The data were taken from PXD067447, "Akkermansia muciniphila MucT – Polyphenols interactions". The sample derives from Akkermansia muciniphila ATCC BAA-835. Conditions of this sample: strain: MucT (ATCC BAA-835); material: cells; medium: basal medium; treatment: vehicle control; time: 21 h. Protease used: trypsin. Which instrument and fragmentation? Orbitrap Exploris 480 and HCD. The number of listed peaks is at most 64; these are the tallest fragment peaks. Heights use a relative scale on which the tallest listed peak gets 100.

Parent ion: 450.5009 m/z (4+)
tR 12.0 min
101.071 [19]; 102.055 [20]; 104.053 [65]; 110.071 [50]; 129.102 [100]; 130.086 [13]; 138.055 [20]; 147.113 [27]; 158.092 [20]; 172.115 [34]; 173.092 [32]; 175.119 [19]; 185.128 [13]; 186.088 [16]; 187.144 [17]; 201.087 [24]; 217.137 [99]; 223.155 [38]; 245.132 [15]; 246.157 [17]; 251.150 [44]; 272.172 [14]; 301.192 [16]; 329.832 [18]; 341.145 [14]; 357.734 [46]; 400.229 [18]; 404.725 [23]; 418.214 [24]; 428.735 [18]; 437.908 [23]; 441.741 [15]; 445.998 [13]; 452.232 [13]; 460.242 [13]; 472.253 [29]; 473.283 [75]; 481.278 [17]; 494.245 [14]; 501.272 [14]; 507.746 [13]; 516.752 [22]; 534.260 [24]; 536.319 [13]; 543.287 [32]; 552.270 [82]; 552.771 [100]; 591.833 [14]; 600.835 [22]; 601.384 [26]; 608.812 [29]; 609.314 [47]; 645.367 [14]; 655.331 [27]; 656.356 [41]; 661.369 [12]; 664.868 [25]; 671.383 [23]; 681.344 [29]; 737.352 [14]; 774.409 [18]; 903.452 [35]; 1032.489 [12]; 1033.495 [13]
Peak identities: 101.07 a1+; 102.06 imm(E); 158.09 a2+; 175.12 y1+; 186.09 b2+; 301.19 y5++; 341.15 b4-NH3+; 357.73 y6++; 446.00 p-H2O++++; 473.28 y4+; 481.28 y12+++; 534.26 b10-H2O++; 536.32 y9++; 591.83 y10-H2O++; 600.84 y10++; 601.38 y5+; 656.36 y11-NH3++; 664.87 y11++
Rank 1: QGATLQENKDIKGQIR (0.99)
Modifications: none | Monoisotopic mass: 1797.9697 Da | Mass error: +2.7 ppm | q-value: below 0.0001 | Species: Akkermansia muciniphila | Measured neutral mass: 1797.974 Da | Order taken from the database: Q1-G2, A3-T4, N8-D10, G13-I15
Likely also present: MLAEEEERVNK, 3+, precursor 449.89. Ions: 147.11 y1+; 245.13 b2+; 645.37 y5+; 774.41 y6+; 903.45 y7+; 1032.49 y8+